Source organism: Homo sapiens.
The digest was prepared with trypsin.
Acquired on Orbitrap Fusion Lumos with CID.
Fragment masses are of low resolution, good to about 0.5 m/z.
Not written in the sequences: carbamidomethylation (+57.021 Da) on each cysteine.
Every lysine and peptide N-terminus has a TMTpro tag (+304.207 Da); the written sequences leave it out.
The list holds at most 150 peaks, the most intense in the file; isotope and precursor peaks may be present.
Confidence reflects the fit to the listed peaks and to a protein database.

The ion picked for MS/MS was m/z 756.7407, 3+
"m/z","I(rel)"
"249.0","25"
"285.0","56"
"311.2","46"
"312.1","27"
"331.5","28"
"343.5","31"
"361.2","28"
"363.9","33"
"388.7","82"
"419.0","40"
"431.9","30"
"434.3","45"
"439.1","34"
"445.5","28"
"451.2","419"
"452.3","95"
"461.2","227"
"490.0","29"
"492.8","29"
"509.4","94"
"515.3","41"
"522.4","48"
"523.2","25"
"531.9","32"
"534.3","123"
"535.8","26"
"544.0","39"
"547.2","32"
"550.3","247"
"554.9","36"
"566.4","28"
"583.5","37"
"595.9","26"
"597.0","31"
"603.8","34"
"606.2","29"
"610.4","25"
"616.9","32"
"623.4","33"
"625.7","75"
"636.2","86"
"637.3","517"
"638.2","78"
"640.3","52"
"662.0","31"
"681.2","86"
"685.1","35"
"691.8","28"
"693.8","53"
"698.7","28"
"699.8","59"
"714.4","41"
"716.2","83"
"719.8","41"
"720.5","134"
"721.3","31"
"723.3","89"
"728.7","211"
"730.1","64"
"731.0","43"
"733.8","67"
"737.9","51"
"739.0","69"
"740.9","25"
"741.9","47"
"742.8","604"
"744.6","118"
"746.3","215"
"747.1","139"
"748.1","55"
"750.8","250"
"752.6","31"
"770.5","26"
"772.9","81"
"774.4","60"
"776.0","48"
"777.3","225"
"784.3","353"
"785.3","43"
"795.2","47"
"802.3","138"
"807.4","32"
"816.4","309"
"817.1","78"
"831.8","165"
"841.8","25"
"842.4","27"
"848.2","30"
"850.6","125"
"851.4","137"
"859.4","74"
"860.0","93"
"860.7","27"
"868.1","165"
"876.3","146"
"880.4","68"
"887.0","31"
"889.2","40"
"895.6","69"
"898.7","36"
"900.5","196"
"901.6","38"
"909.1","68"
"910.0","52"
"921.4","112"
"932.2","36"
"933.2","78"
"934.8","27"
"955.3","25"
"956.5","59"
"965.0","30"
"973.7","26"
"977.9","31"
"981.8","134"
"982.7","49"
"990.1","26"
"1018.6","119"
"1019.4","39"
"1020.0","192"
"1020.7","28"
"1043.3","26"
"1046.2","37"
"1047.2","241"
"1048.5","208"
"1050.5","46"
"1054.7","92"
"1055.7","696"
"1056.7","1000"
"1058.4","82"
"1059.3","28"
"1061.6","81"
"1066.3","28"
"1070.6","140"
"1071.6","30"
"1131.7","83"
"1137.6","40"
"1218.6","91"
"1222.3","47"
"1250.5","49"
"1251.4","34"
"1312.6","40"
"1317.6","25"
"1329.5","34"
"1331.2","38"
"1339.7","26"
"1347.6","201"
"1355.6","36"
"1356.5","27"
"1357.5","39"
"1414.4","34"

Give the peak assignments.
451.2 (y(1) +K); 550.3 (y(2) +V); 637.3 (y(3) +S); 784.3 (y(4) +F); 921.4 (y(5) +H); 461.2 (y(5)(2+)); 1050.5 (y(6) +E); 1137.6 (y(7) +S); 1250.5 (y(8) +L); 746.3 (y(10)(2+) +IQ); 868.1 (y(12)(2+) +QD); 534.3 (b(2) +ND); 777.3 (b(4) +QD); 1131.7 (b(7) +IQL); 1218.6 (b(8) +S); 1347.6 (b(9) +E); 742.8 (b(10)(2+) +H); 816.4 (b(11)(2+) +F); 860.0 (b(12)(2+) +S); 900.5 (b(13)-H2O(2+)); 750.8 (prec-H2O(3+)); 452.3 (y(1) iso1); 638.2 (y(3) iso1); 785.3 (y(4) iso1); 1251.4 (y(8) iso1)

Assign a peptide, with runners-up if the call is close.
NDQDIQLSEHFSVK - 99%

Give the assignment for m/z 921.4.
m/z 921.4, ion y(5), the last 5 residues (HFSVK), charge 1+.

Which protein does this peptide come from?
Myomesin-2 (MYOM2, P54296), residues 1381 to 1394.